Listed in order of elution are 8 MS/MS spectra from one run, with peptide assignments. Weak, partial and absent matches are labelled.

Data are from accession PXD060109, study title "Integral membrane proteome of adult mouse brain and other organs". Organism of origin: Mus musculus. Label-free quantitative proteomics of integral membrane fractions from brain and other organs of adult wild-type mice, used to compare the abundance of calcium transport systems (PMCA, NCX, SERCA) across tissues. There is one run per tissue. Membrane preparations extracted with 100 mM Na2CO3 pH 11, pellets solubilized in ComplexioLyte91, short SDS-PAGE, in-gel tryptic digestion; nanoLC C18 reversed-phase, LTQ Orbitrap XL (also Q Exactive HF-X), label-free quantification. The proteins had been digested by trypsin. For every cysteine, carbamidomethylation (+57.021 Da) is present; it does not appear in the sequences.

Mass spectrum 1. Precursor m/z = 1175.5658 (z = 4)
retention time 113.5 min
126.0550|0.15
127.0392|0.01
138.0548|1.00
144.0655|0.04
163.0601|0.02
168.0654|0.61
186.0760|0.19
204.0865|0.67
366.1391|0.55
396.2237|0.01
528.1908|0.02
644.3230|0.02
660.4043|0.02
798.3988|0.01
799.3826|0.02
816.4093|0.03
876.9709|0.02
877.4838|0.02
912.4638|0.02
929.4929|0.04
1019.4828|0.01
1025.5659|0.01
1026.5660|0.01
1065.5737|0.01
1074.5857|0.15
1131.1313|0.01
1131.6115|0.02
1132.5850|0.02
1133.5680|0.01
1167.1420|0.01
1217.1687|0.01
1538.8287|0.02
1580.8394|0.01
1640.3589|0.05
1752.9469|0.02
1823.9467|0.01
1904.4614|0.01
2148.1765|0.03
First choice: ISDTN(HexNAc4Hex5)ITAIPQGLPTSLTEVHLDGNKITK (prob. 90%)
Peak annotations:
126.0550|0.15 "unassigned"
127.0392|0.01 "unassigned"
138.0548|1.00 "HexNAc fragment"
144.0655|0.04 "HexNAc fragment"
163.0601|0.02 "unassigned"
168.0654|0.61 "HexNAc-2H2O"
186.0760|0.19 "HexNAc-H2O"
204.0865|0.67 "HexNAc"
366.1391|0.55 "HexHexNAc"
396.2237|0.01 "internal IPQG"
528.1908|0.02 "Hex2HexNAc"
644.3230|0.02 "b6"
660.4043|0.02 "y6"
798.3988|0.01 "b8-H2O"
799.3826|0.02 "b8-NH3"
816.4093|0.03 "b8"
876.9709|0.02 "y16(2+)"
877.4838|0.02 "unassigned"
912.4638|0.02 "b9-NH3"
929.4929|0.04 "b9"
1019.4828|0.01 "unassigned"
1025.5659|0.01 "y9"
1026.5660|0.01 "y9+i"
1065.5737|0.01 "y20-H2O(2+)"
1074.5857|0.15 "y20(2+)"
1131.1313|0.01 "y21(2+)"
1131.6115|0.02 "unassigned"
1132.5850|0.02 "unassigned"
1133.5680|0.01 "unassigned"
1167.1420|0.01 "unassigned"
1217.1687|0.01 "y23(2+)"
1538.8287|0.02 "Y0(2+)"
1580.8394|0.01 "unassigned"
1640.3589|0.05 "Y1(2+)"
1752.9469|0.02 "y16"
1823.9467|0.01 "unassigned"
1904.4614|0.01 "unassigned"
2148.1765|0.03 "y20"

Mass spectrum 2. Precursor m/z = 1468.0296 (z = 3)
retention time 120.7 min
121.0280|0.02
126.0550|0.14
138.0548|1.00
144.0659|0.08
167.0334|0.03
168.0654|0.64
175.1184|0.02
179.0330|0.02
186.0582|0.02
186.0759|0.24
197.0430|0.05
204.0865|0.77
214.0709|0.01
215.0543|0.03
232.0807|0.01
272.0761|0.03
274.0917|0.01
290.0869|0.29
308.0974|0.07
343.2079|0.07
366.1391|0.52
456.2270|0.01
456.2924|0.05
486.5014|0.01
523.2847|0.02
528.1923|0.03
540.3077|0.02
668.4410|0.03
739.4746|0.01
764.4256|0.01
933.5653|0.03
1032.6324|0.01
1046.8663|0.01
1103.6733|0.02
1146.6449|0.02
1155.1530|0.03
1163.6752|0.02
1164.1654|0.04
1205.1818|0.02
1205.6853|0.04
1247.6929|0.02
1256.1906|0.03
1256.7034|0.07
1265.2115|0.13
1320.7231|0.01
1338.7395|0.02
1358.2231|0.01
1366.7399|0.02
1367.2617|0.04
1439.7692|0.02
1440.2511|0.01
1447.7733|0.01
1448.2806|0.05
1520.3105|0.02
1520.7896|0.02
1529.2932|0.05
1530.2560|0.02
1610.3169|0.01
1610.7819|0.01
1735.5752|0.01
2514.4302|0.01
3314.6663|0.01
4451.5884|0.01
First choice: QLINALQIN(HexNAc4Hex4NeuGc2)NTAVGHALVLPAR at M+1 (prob. 90%)
Peak annotations:
121.0280|0.02 "unassigned"
126.0550|0.14 "unassigned"
138.0548|1.00 "HexNAc fragment"
144.0659|0.08 "HexNAc fragment"
167.0334|0.03 "unassigned"
168.0654|0.64 "HexNAc-2H2O"
175.1184|0.02 "y1"
179.0330|0.02 "unassigned"
186.0582|0.02 "unassigned"
186.0759|0.24 "HexNAc-H2O"
197.0430|0.05 "unassigned"
204.0865|0.77 "HexNAc"
214.0709|0.01 "unassigned"
215.0543|0.03 "unassigned"
232.0807|0.01 "unassigned"
272.0761|0.03 "unassigned"
274.0917|0.01 "unassigned"
290.0869|0.29 "NeuGc-H2O"
308.0974|0.07 "NeuGc"
343.2079|0.07 "y3"
366.1391|0.52 "HexHexNAc"
456.2270|0.01 "unassigned"
456.2924|0.05 "y4"
486.5014|0.01 "unassigned"
523.2847|0.02 "b5-NH3"
528.1923|0.03 "Hex2HexNAc"
540.3077|0.02 "b5"
668.4410|0.03 "y6"
739.4746|0.01 "y7"
764.4256|0.01 "b7-NH3"
933.5653|0.03 "y9"
1032.6324|0.01 "y10"
1046.8663|0.01 "unassigned"
1103.6733|0.02 "y11"
1146.6449|0.02 "unassigned"
1155.1530|0.03 "unassigned"
1163.6752|0.02 "Y0(2+)"
1164.1654|0.04 "unassigned"
1205.1818|0.02 "unassigned"
1205.6853|0.04 "b11-H2O"
1247.6929|0.02 "unassigned"
1256.1906|0.03 "unassigned"
1256.7034|0.07 "unassigned"
1265.2115|0.13 "Y1(2+)"
1320.7231|0.01 "unassigned"
1338.7395|0.02 "unassigned"
1358.2231|0.01 "unassigned"
1366.7399|0.02 "Y2(2+)"
1367.2617|0.04 "unassigned"
1439.7692|0.02 "unassigned"
1440.2511|0.01 "unassigned"
1447.7733|0.01 "Y3(2+)"
1448.2806|0.05 "Y3(2+)+i"
1520.3105|0.02 "unassigned"
1520.7896|0.02 "unassigned"
1529.2932|0.05 "unassigned"
1530.2560|0.02 "unassigned"
1610.3169|0.01 "unassigned"
1610.7819|0.01 "unassigned"
1735.5752|0.01 "unassigned"
2514.4302|0.01 "unassigned"
3314.6663|0.01 "unassigned"
4451.5884|0.01 "unassigned"

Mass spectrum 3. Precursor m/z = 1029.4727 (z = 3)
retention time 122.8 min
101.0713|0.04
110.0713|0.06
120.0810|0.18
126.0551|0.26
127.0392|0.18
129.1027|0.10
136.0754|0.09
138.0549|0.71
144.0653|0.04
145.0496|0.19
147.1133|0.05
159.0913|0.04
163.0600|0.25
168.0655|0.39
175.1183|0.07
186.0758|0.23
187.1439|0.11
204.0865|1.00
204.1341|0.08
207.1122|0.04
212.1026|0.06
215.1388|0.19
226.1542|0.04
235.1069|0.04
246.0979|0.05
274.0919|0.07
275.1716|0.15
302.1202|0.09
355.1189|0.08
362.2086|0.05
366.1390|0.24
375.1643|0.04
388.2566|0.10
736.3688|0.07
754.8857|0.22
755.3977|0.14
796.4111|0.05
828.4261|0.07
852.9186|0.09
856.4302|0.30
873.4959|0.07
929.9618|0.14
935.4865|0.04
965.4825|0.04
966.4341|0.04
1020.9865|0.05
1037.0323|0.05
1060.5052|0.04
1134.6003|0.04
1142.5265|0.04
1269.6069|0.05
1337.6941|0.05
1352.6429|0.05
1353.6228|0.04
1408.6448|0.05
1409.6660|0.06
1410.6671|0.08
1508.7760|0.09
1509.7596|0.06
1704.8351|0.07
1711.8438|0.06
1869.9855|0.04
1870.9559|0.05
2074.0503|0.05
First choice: TLFPNYFN(HexNAc2Hex5)GSEIVIAGK (prob. 90%)
Peak annotations:
101.0713|0.04 "unassigned"
110.0713|0.06 "unassigned"
120.0810|0.18 "F immonium"
126.0551|0.26 "unassigned"
127.0392|0.18 "unassigned"
129.1027|0.10 "y1-H2O"
136.0754|0.09 "Y immonium"
138.0549|0.71 "HexNAc fragment"
144.0653|0.04 "HexNAc fragment"
145.0496|0.19 "unassigned"
147.1133|0.05 "y1"
159.0913|0.04 "unassigned"
163.0600|0.25 "unassigned"
168.0655|0.39 "HexNAc-2H2O"
175.1183|0.07 "unassigned"
186.0758|0.23 "HexNAc-H2O"
187.1439|0.11 "a2"
204.0865|1.00 "HexNAc"
204.1341|0.08 "y2"
207.1122|0.04 "unassigned"
212.1026|0.06 "internal PN"
215.1388|0.19 "b2"
226.1542|0.04 "unassigned"
235.1069|0.04 "unassigned"
246.0979|0.05 "unassigned"
274.0919|0.07 "unassigned"
275.1716|0.15 "y3"
302.1202|0.09 "unassigned"
355.1189|0.08 "unassigned"
362.2086|0.05 "b3"
366.1390|0.24 "HexHexNAc"
375.1643|0.04 "internal PNY"
388.2566|0.10 "y4"
736.3688|0.07 "b6"
754.8857|0.22 "y14(2+)"
755.3977|0.14 "unassigned"
796.4111|0.05 "unassigned"
828.4261|0.07 "y15(2+)"
852.9186|0.09 "unassigned"
856.4302|0.30 "unassigned"
873.4959|0.07 "y9"
929.9618|0.14 "unassigned"
935.4865|0.04 "Y0(2+)"
965.4825|0.04 "unassigned"
966.4341|0.04 "unassigned"
1020.9865|0.05 "unassigned"
1037.0323|0.05 "Y1(2+)"
1060.5052|0.04 "unassigned"
1134.6003|0.04 "unassigned"
1142.5265|0.04 "unassigned"
1269.6069|0.05 "unassigned"
1337.6941|0.05 "unassigned"
1352.6429|0.05 "unassigned"
1353.6228|0.04 "unassigned"
1408.6448|0.05 "unassigned"
1409.6660|0.06 "unassigned"
1410.6671|0.08 "unassigned"
1508.7760|0.09 "y14"
1509.7596|0.06 "unassigned"
1704.8351|0.07 "unassigned"
1711.8438|0.06 "unassigned"
1869.9855|0.04 "Y0"
1870.9559|0.05 "unassigned"
2074.0503|0.05 "unassigned"

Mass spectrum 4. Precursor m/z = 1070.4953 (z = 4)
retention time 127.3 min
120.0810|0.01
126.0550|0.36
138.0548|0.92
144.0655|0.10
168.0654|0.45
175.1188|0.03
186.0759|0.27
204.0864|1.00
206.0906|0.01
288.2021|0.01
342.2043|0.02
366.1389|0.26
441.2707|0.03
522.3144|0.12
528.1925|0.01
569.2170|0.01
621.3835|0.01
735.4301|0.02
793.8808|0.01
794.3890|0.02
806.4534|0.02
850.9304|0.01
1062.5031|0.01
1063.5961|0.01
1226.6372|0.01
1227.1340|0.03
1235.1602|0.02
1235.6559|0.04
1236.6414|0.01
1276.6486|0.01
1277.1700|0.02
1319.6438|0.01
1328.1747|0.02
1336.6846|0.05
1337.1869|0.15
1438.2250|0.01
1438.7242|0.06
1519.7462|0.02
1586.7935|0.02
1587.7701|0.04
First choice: LGLSFNSITVMENGSLANVPHLR carrying about 1810 Da of N-glycan of unsettled composition (prob. 90%)
Peak annotations:
120.0810|0.01 "F immonium"
126.0550|0.36 "unassigned"
138.0548|0.92 "HexNAc fragment"
144.0655|0.10 "HexNAc fragment"
168.0654|0.45 "HexNAc-2H2O"
175.1188|0.03 "y1"
186.0759|0.27 "HexNAc-H2O"
204.0864|1.00 "HexNAc"
206.0906|0.01 "unassigned"
288.2021|0.01 "y2"
342.2043|0.02 "unassigned"
366.1389|0.26 "HexHexNAc"
441.2707|0.03 "unassigned"
522.3144|0.12 "y4"
528.1925|0.01 "Hex2HexNAc"
569.2170|0.01 "unassigned"
621.3835|0.01 "y5"
735.4301|0.02 "y6"
793.8808|0.01 "unassigned"
794.3890|0.02 "unassigned"
806.4534|0.02 "y7"
850.9304|0.01 "unassigned"
1062.5031|0.01 "unassigned"
1063.5961|0.01 "y10"
1226.6372|0.01 "unassigned"
1227.1340|0.03 "unassigned"
1235.1602|0.02 "Y0(2+)"
1235.6559|0.04 "Y0(2+)+i"
1236.6414|0.01 "unassigned"
1276.6486|0.01 "unassigned"
1277.1700|0.02 "unassigned"
1319.6438|0.01 "unassigned"
1328.1747|0.02 "unassigned"
1336.6846|0.05 "Y1(2+)"
1337.1869|0.15 "Y1(2+)+i"
1438.2250|0.01 "Y2(2+)"
1438.7242|0.06 "unassigned"
1519.7462|0.02 "y14-NH3"
1586.7935|0.02 "unassigned"
1587.7701|0.04 "unassigned"

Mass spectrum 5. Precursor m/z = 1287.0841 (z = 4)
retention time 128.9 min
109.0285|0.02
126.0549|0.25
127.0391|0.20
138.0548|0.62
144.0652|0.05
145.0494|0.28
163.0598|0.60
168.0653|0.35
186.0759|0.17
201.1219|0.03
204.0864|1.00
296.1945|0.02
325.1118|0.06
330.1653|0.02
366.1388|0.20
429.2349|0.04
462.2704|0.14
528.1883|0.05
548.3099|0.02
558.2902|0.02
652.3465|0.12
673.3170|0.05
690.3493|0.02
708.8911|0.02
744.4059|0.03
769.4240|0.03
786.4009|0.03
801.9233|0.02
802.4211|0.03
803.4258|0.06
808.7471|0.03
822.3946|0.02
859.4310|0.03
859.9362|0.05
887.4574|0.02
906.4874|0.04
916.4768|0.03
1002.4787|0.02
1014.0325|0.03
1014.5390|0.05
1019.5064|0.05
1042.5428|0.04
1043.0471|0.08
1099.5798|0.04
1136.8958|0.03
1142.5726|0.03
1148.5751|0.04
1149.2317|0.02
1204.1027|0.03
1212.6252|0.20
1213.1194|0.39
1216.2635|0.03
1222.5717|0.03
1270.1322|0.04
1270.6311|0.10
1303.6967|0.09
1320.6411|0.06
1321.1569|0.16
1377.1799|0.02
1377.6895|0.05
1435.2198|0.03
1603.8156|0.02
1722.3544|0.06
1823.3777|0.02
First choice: none found

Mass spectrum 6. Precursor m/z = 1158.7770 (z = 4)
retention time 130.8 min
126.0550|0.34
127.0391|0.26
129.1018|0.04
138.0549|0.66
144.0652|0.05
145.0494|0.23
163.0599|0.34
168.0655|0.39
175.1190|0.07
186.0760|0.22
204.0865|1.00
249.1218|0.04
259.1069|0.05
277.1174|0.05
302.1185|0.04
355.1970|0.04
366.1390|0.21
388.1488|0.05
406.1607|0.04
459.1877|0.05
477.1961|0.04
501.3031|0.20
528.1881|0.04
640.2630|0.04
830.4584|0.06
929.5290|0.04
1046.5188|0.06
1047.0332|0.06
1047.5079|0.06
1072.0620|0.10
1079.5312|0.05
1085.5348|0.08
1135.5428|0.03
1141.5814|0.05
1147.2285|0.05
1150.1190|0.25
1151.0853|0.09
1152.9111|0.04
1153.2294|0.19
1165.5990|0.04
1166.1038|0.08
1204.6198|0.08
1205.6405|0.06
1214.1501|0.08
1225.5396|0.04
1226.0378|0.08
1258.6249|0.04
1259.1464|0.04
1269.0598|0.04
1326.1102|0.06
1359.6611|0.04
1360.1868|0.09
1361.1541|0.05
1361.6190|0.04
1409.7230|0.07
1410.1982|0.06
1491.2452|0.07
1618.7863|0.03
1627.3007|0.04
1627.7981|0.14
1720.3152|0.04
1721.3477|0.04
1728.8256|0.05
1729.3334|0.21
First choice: EFEAYVN(HexNAc2Hex6)ASGEHGIVVFSLGSMVSEIPEKK (prob. 90%)
Peak annotations:
126.0550|0.34 "unassigned"
127.0391|0.26 "unassigned"
129.1018|0.04 "y1-H2O"
138.0549|0.66 "HexNAc fragment"
144.0652|0.05 "HexNAc fragment"
145.0494|0.23 "unassigned"
163.0599|0.34 "unassigned"
168.0655|0.39 "HexNAc-2H2O"
175.1190|0.07 "unassigned"
186.0760|0.22 "HexNAc-H2O"
204.0865|1.00 "HexNAc"
249.1218|0.04 "a2"
259.1069|0.05 "b2-H2O"
277.1174|0.05 "b2"
302.1185|0.04 "unassigned"
355.1970|0.04 "internal PEK"
366.1390|0.21 "HexHexNAc"
388.1488|0.05 "b3-H2O"
406.1607|0.04 "b3"
459.1877|0.05 "b4-H2O"
477.1961|0.04 "b4"
501.3031|0.20 "y4"
528.1881|0.04 "Hex2HexNAc"
640.2630|0.04 "b5"
830.4584|0.06 "y7"
929.5290|0.04 "y8"
1046.5188|0.06 "unassigned"
1047.0332|0.06 "unassigned"
1047.5079|0.06 "unassigned"
1072.0620|0.10 "unassigned"
1079.5312|0.05 "unassigned"
1085.5348|0.08 "unassigned"
1135.5428|0.03 "unassigned"
1141.5814|0.05 "unassigned"
1147.2285|0.05 "unassigned"
1150.1190|0.25 "unassigned"
1151.0853|0.09 "unassigned"
1152.9111|0.04 "Y1(3+)"
1153.2294|0.19 "unassigned"
1165.5990|0.04 "y22(2+)"
1166.1038|0.08 "y22(2+)+i"
1204.6198|0.08 "y11"
1205.6405|0.06 "unassigned"
1214.1501|0.08 "unassigned"
1225.5396|0.04 "unassigned"
1226.0378|0.08 "unassigned"
1258.6249|0.04 "unassigned"
1259.1464|0.04 "unassigned"
1269.0598|0.04 "unassigned"
1326.1102|0.06 "unassigned"
1359.6611|0.04 "unassigned"
1360.1868|0.09 "unassigned"
1361.1541|0.05 "unassigned"
1361.6190|0.04 "unassigned"
1409.7230|0.07 "unassigned"
1410.1982|0.06 "unassigned"
1491.2452|0.07 "unassigned"
1618.7863|0.03 "unassigned"
1627.3007|0.04 "Y0(2+)"
1627.7981|0.14 "unassigned"
1720.3152|0.04 "unassigned"
1721.3477|0.04 "unassigned"
1728.8256|0.05 "Y1(2+)"
1729.3334|0.21 "unassigned"

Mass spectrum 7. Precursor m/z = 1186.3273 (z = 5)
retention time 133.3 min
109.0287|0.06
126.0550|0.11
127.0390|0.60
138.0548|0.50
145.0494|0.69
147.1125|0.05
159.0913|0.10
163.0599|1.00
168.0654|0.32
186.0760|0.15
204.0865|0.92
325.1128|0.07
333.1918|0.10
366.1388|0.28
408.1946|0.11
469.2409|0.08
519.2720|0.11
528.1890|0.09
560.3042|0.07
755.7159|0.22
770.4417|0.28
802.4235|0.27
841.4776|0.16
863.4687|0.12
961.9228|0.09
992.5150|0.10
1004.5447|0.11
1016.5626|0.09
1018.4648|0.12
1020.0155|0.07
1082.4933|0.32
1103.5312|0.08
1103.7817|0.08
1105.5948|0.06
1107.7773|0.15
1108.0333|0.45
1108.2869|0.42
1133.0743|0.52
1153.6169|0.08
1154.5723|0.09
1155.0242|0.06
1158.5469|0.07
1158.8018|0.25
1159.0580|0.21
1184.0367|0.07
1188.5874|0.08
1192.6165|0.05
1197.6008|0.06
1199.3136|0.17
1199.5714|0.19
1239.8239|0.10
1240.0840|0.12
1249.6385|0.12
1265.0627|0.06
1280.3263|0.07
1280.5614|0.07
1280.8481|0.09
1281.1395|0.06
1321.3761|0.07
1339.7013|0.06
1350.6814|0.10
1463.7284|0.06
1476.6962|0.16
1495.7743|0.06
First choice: KPQDQGLN(HexNAc2Hex8)HTCNYYLQPEDDVTIGVWHTIPSVWWK (prob. 90%)
Peak annotations:
109.0287|0.06 "unassigned"
126.0550|0.11 "unassigned"
127.0390|0.60 "unassigned"
138.0548|0.50 "HexNAc fragment"
145.0494|0.69 "unassigned"
147.1125|0.05 "y1"
159.0913|0.10 "W immonium"
163.0599|1.00 "unassigned"
168.0654|0.32 "HexNAc-2H2O"
186.0760|0.15 "HexNAc-H2O"
204.0865|0.92 "HexNAc"
325.1128|0.07 "unassigned"
333.1918|0.10 "y2"
366.1388|0.28 "HexHexNAc"
408.1946|0.11 "unassigned"
469.2409|0.08 "b4"
519.2720|0.11 "y3"
528.1890|0.09 "Hex2HexNAc"
560.3042|0.07 "unassigned"
755.7159|0.22 "y19(3+)"
770.4417|0.28 "unassigned"
802.4235|0.27 "y6"
841.4776|0.16 "unassigned"
863.4687|0.12 "unassigned"
961.9228|0.09 "unassigned"
992.5150|0.10 "unassigned"
1004.5447|0.11 "unassigned"
1016.5626|0.09 "y8"
1018.4648|0.12 "unassigned"
1020.0155|0.07 "y17(2+)"
1082.4933|0.32 "unassigned"
1103.5312|0.08 "unassigned"
1103.7817|0.08 "unassigned"
1105.5948|0.06 "unassigned"
1107.7773|0.15 "Y1(4+)"
1108.0333|0.45 "Y1(4+)+i"
1108.2869|0.42 "Y1(4+)+2i"
1133.0743|0.52 "y19(2+)"
1153.6169|0.08 "y9"
1154.5723|0.09 "unassigned"
1155.0242|0.06 "unassigned"
1158.5469|0.07 "Y2(4+)"
1158.8018|0.25 "Y2(4+)+i"
1159.0580|0.21 "Y2(4+)+2i"
1184.0367|0.07 "unassigned"
1188.5874|0.08 "y20-NH3(2+)"
1192.6165|0.05 "unassigned"
1197.6008|0.06 "unassigned"
1199.3136|0.17 "unassigned"
1199.5714|0.19 "unassigned"
1239.8239|0.10 "unassigned"
1240.0840|0.12 "unassigned"
1249.6385|0.12 "unassigned"
1265.0627|0.06 "unassigned"
1280.3263|0.07 "unassigned"
1280.5614|0.07 "unassigned"
1280.8481|0.09 "unassigned"
1281.1395|0.06 "unassigned"
1321.3761|0.07 "unassigned"
1339.7013|0.06 "y10"
1350.6814|0.10 "unassigned"
1463.7284|0.06 "unassigned"
1476.6962|0.16 "Y1(3+)"
1495.7743|0.06 "y12"

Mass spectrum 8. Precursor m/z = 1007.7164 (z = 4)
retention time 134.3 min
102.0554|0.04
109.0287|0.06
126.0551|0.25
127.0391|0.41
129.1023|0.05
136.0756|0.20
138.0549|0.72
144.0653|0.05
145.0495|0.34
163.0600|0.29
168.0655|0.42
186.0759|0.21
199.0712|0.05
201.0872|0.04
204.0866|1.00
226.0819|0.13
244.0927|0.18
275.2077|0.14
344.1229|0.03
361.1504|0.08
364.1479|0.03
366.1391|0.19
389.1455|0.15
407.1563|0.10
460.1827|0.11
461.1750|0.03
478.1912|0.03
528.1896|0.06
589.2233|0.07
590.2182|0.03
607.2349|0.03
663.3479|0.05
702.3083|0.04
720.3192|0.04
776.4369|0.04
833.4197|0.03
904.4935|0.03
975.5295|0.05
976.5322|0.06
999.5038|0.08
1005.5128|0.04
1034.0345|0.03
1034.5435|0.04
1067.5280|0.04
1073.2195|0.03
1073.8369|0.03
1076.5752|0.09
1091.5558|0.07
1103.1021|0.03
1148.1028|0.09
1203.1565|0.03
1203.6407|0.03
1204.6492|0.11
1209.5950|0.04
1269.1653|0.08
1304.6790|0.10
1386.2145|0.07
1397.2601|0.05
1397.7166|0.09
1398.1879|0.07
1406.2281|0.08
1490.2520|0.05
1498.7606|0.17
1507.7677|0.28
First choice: ENYAELLDDGFLKN(HexNAc2Hex5)ITAQICIDKK (prob. 90%)
Peak annotations:
102.0554|0.04 "a1"
109.0287|0.06 "unassigned"
126.0551|0.25 "unassigned"
127.0391|0.41 "unassigned"
129.1023|0.05 "y1-H2O"
136.0756|0.20 "Y immonium"
138.0549|0.72 "HexNAc fragment"
144.0653|0.05 "HexNAc fragment"
145.0495|0.34 "unassigned"
163.0600|0.29 "unassigned"
168.0655|0.42 "HexNAc-2H2O"
186.0759|0.21 "HexNAc-H2O"
199.0712|0.05 "unassigned"
201.0872|0.04 "internal AE"
204.0866|1.00 "HexNAc"
226.0819|0.13 "b2-H2O"
244.0927|0.18 "b2"
275.2077|0.14 "y2"
344.1229|0.03 "unassigned"
361.1504|0.08 "unassigned"
364.1479|0.03 "internal YAE"
366.1391|0.19 "HexHexNAc"
389.1455|0.15 "b3-H2O"
407.1563|0.10 "b3"
460.1827|0.11 "b4-H2O"
461.1750|0.03 "unassigned"
478.1912|0.03 "b4"
528.1896|0.06 "Hex2HexNAc"
589.2233|0.07 "b5-H2O"
590.2182|0.03 "unassigned"
607.2349|0.03 "b5"
663.3479|0.05 "y5"
702.3083|0.04 "b6-H2O"
720.3192|0.04 "b6"
776.4369|0.04 "y6"
833.4197|0.03 "unassigned"
904.4935|0.03 "y7"
975.5295|0.05 "y8"
976.5322|0.06 "unassigned"
999.5038|0.08 "unassigned"
1005.5128|0.04 "Y1(3+)"
1034.0345|0.03 "unassigned"
1034.5435|0.04 "unassigned"
1067.5280|0.04 "unassigned"
1073.2195|0.03 "unassigned"
1073.8369|0.03 "unassigned"
1076.5752|0.09 "y9"
1091.5558|0.07 "unassigned"
1103.1021|0.03 "y19(2+)"
1148.1028|0.09 "unassigned"
1203.1565|0.03 "unassigned"
1203.6407|0.03 "unassigned"
1204.6492|0.11 "unassigned"
1209.5950|0.04 "unassigned"
1269.1653|0.08 "unassigned"
1304.6790|0.10 "unassigned"
1386.2145|0.07 "unassigned"
1397.2601|0.05 "unassigned"
1397.7166|0.09 "unassigned"
1398.1879|0.07 "unassigned"
1406.2281|0.08 "Y0(2+)"
1490.2520|0.05 "unassigned"
1498.7606|0.17 "unassigned"
1507.7677|0.28 "Y1(2+)"